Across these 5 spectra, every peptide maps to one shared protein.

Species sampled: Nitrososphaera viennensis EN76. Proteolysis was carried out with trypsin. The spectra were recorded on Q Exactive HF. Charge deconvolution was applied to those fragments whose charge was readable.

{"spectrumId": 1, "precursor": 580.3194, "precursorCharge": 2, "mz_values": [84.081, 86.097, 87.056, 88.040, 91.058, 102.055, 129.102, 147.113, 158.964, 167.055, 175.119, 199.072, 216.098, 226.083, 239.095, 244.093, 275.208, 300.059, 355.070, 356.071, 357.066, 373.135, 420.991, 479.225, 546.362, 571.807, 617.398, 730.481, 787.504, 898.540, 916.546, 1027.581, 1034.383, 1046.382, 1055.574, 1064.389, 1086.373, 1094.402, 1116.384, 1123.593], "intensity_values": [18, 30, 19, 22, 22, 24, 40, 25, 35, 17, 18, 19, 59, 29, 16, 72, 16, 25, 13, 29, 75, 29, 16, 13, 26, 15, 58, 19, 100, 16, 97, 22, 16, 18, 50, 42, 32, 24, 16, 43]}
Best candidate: NEEGLASALKK, near certain
Explained peaks: y8 787.504, y9 916.546, b2 244.093, a2 216.098, y6 617.398, y1-H2O 129.102, Imm-L/I 86.097, b2-H2O 226.083, b3 373.135, y5 546.362, y1 147.113, Imm-E 102.055, y10-H2O 1027.581, a1 87.056, y7 730.481, Imm-K-NH3 84.081, y9-H2O 898.540, y2 275.208, prec-NH3++ 571.807

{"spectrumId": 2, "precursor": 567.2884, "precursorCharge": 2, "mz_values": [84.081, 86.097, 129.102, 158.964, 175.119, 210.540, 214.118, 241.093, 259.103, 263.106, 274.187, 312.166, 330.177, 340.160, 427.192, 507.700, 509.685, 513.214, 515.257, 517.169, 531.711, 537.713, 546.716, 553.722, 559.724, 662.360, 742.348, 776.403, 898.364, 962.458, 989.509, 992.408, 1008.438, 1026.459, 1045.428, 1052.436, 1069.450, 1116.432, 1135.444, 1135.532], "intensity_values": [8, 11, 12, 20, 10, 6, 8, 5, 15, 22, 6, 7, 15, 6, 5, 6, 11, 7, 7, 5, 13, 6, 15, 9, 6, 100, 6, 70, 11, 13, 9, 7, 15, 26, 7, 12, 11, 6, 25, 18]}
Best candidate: GSGGVNPYQVR, near certain
Explained peaks: y5 662.360, y6 776.403, b4 259.103, y1 175.119, y9 989.509, int GGV 214.118, b5-H2O 340.160, y2 274.187, b4-H2O 241.093

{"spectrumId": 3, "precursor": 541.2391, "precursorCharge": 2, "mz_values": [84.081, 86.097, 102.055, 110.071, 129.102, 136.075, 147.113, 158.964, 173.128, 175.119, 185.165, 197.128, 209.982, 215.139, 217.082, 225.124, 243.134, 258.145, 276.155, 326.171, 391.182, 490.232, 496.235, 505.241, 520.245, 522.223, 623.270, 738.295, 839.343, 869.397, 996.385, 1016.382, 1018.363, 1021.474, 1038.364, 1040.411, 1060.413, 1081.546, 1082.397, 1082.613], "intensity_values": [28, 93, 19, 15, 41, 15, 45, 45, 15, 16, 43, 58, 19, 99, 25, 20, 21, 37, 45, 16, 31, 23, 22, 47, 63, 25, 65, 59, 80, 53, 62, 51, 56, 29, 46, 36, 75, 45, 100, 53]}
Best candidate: ELTDTMDEK, near certain
Explained peaks: a2 215.139, Imm-L/I 86.097, y7 839.343, y5 623.270, y6 738.295, y2 276.155, y1 147.113, y1-H2O 129.102, y2-H2O 258.145, y3 391.182, Imm-K-NH3 84.081, y4 522.223, b2 243.134, b2-H2O 225.124, a1 102.055, b3-H2O 326.171

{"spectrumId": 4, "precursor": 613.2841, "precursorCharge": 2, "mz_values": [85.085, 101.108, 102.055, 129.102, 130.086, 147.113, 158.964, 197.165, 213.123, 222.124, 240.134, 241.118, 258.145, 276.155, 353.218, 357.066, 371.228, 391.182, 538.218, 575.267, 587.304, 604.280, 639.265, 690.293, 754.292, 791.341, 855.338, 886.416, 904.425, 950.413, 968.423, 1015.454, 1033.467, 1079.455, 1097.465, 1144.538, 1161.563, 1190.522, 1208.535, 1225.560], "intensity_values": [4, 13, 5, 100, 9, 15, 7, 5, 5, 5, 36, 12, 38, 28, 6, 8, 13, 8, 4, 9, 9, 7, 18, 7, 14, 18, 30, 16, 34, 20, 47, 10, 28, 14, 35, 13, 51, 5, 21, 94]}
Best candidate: KELTDTM[Oxidation]DEK, near certain
Explained peaks: y1-H2O 129.102, prec 1225.560, y8 968.423, b2 258.145, b2-H2O 240.134, y9 1097.465, y8-CH4SO 904.425, y7 855.338, y9-CH4SO 1033.467, y2 276.155, b8 950.413, y5 639.265, y7-CH4SO 791.341, b8-CH4SO 886.416, y1 147.113, b9 1079.455, y6 754.292, a1 101.108, b3 371.228, b2-NH3 241.118, b9-CH4SO 1015.454, b5 587.304, y5-CH4SO 575.267, y1-NH3 130.086, y3 391.182, y6-CH4SO 690.293, prec-H2O++ 604.280, b3-H2O 353.218, Imm-E 102.055, y4 538.218

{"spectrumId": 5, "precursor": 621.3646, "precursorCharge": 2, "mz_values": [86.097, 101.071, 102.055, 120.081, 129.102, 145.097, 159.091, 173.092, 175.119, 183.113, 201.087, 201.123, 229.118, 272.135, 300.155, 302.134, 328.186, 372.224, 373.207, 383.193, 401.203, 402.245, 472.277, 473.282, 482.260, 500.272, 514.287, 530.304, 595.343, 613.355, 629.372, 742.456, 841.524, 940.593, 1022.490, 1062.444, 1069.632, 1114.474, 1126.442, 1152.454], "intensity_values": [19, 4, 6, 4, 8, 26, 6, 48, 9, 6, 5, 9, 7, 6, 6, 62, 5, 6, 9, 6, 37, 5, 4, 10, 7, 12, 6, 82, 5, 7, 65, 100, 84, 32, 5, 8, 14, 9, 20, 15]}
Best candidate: TAEVVLVGALNR, near certain
Explained peaks: y7 742.456, y8 841.524, y5 530.304, y6 629.372, b3 302.134, b2 173.092, b4 401.203, y9 940.593, a2 145.097, Imm-L/I 86.097, y10 1069.632, b5 500.272, y4 473.282, a4 373.207, int EV-CO 201.123, y1 175.119, int EV 229.118, b5-H2O 482.260, b6 613.355, int AEV 300.155, b4-H2O 383.193, Imm-E 102.055, y2-NH3 272.135, int AE 201.087, b6-H2O 595.343, y3 402.245, int EVV 328.186, a5 472.277

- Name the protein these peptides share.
  succinate dehydrogenase (sdhA, A0A060HMQ1).

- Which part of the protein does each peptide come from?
  GSGGVNPYQVR (436-446), KELTDTMDEK (447-456), ELTDTMDEK (448-456), NEEGLASALKK (462-472), TAEVVLVGALNR (507-518).

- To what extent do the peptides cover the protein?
  8% of the sequence (44 out of 570 residues).